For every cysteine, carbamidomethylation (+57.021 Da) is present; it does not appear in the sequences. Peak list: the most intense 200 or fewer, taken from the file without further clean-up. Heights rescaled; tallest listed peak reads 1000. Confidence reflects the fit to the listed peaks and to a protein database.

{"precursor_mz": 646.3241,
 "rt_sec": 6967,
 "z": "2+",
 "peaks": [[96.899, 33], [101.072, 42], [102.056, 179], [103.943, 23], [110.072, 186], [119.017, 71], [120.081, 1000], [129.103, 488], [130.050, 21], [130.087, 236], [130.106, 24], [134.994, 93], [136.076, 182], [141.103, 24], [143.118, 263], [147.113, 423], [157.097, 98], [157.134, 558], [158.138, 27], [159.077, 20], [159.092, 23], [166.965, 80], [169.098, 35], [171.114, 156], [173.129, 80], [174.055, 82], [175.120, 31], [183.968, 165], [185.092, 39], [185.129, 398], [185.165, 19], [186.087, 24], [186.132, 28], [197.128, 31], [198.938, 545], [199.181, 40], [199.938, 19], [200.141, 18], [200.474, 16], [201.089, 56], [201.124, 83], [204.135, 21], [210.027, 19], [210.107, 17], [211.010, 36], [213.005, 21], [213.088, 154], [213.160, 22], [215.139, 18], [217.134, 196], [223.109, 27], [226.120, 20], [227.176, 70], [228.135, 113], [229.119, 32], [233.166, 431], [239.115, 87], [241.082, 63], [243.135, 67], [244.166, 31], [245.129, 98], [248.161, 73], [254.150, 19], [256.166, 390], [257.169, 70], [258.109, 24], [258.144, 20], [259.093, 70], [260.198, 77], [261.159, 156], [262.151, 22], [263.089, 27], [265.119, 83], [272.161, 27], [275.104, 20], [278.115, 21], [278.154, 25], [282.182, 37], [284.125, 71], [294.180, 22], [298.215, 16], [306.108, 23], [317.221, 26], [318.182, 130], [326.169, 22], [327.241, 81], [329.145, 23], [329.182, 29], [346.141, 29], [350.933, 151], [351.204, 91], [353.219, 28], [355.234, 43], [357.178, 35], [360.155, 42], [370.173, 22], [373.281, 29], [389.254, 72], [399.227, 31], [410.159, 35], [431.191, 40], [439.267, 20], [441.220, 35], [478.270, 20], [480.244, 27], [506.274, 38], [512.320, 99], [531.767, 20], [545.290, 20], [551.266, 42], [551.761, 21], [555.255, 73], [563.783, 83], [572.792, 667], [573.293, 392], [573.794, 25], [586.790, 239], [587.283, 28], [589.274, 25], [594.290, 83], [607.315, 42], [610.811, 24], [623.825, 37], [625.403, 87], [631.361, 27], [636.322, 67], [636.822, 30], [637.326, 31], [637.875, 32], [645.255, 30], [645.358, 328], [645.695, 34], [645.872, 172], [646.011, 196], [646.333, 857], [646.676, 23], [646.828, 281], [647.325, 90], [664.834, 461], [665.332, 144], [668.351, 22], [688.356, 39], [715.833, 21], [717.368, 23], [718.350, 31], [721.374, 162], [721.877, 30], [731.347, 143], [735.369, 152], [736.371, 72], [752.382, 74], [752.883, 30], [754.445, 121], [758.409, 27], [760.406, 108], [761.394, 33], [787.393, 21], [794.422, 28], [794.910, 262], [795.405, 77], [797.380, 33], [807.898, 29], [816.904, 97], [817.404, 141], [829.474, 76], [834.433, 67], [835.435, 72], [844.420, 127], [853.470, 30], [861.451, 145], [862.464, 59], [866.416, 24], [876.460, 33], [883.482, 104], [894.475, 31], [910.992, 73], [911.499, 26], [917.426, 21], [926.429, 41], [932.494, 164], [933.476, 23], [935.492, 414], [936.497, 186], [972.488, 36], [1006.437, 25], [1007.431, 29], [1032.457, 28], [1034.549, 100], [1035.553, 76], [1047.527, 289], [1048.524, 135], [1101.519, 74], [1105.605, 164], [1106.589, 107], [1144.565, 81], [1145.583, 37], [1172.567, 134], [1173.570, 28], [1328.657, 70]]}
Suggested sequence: FPDATEEELLK (confidence 99%)
Modifications: none
Chemical formula: C58H90N12O21
Monoisotopic mass: 1290.6343 Da
Backbone bonds with an ion: 9 of 10
Taxon: Mus musculus
Precursor neutral mass: 1290.634 Da
Peak assignments: 102.06 immonium E; 120.08 immonium F; 129.10 y1-H2O; 130.09 y1-NH3; 130.11 y1-H2O+i; 147.11 y1; 217.13 a2; 245.13 b2; 260.20 y2; 284.13 int PDA; 360.16 b3; 373.28 y3; 431.19 b4; 563.78 y10-H2O^2; 572.79 y10^2; 573.29 y10^2+i; 573.79 y10^2+2i; 631.36 y5; 760.41 y6; 844.42 y7-NH3; 861.45 y7; 932.49 y8; 1032.46 b9; 1047.53 y9; 1048.52 y9+i; 1144.57 y10

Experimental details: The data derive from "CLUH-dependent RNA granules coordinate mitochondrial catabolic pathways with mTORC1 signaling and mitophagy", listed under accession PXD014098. Biological source: Mus musculus. Proteins extracted in 4% SDS, acetone precipitated, reduced/alkylated, LysC/trypsin digested, SDB-RPS StageTip desalted; Easy nLC 1000 with 50 cm C18 column, 240 min gradient, Q Exactive Plus DDA top10 HCD; MaxQuant LFQ. The sample: material: primary hepatocytes; genotype: liver-specific Cluh knockout. Digested with trypsin. Fragment ions were generated by HCD.